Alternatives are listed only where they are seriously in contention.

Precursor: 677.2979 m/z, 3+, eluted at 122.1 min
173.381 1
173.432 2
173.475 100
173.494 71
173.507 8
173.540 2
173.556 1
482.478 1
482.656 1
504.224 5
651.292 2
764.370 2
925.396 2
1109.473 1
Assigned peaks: y4 = 504.224 | y5 = 651.292 | y6 = 764.370 | y7 = 925.396 | y9 = 1109.473
Possible identities:
1. EAPFTNFNPSC(+58.01)LFPAC(+58.01)R (confidence 90%)
PTMs: carboxymethylation on C11 and carboxymethylation on C16
Theoretical neutral mass: 2028.8710 Da
Error: +0.4 ppm
Cleavages seen: 5 of 16
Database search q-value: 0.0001

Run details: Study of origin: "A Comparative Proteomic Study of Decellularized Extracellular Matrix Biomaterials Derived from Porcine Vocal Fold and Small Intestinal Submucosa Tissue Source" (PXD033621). The specimen is from Sus scrofa. Sample conditions: material: vocal fold; treatment: native (not decellularized). Proteins were subjected to digestion with trypsin. Instrument: Orbitrap Fusion.